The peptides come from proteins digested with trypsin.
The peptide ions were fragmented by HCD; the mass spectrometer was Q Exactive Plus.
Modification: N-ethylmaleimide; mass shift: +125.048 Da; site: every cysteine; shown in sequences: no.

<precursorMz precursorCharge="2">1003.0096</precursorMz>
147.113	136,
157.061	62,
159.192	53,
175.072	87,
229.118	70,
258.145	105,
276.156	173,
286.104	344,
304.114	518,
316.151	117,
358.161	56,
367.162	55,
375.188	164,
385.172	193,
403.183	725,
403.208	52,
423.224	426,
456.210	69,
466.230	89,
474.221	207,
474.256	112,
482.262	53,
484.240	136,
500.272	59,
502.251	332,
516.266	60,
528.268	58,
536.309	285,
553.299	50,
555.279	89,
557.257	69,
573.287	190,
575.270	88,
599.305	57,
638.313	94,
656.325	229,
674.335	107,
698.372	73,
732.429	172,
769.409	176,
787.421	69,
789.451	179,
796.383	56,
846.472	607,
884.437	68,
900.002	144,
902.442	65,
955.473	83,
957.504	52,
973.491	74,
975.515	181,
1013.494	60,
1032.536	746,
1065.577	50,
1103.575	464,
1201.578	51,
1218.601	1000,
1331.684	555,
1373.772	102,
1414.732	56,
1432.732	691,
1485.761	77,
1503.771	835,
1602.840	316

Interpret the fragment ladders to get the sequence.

Neutral mass 2004.005 Da (precursor m/z 1003.0096, 2+).

y series, read from the C-terminus, beginning at water plus a proton (19.018):
y1 147.113: +128.095 = K
y2 276.156: +129.043 = E
y3 423.224: +147.068 = F
y4 536.309: +113.085 = L/I
y6 732.429: +196.120 = a mass that would fit P + V
y7 789.451: +57.022 = G
y8 846.472: +57.021 = G
y9 975.515: +129.043 = E
y10 1032.536: +57.021 = G
y11 1103.575: +71.039 = A
y12 1218.601: +115.026 = D
y13 1331.684: +113.083 = L/I
y14 1432.732: +101.048 = T
y15 1503.771: +71.039 = A
y16 1602.840: +99.069 = V
What is left from the last y ion to MH+: 402.17 = an unresolved gap

b-ion series, N-terminus onward, starting at 1.007 (a proton):
b2 175.072: +174.065 = possibly S + S
b3 304.114: +129.042 = E
b4 403.183: +99.069 = V
b5 502.251: +99.068 = V
b6 573.287: +71.036 = A
b7 674.335: +101.048 = T
b8 787.421: +113.086 = L/I
b9 902.442: +115.021 = D
b10 973.491: +71.049 = A

That gives <gap 174.065>EVVATLDAGEGG<gap 196.120>LFEK; these steps do not settle the rest. Each L may be isoleucine.

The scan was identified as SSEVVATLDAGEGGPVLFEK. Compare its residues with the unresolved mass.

SS weighs 174.064, for the gap of 174.065.
PV weighs 196.121, for the gap of 196.120.
Whole peptide: calculated 2004.005 Da, measured 2004.005.

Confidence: 99%
Peak assignments:
147.113: y1
157.061: b2-H2O
175.072: b2
229.118: int(EV)
258.145: y2-H2O
276.156: y2
286.104: b3-H2O
304.114: b3
316.151: int(SEV)
375.188: a4
385.172: b4-H2O
403.183: b4
423.224: y3
474.256: a5
484.240: b5-H2O
502.251: b5
536.309: y4
555.279: b6-H2O
573.287: b6
656.325: b7-H2O
674.335: b7
732.429: y6
769.409: b8-H2O
787.421: b8
789.451: y7
846.472: y8
884.437: b9-H2O
902.442: b9
955.473: b10-H2O
957.504: y9-H2O
973.491: b10
975.515: y9
1032.536: y10
1103.575: y11
1201.578: y12-NH3
1218.601: y12
1331.684: y13
1414.732: y14-H2O
1432.732: y14
1485.761: y15-H2O
1503.771: y15
1602.840: y16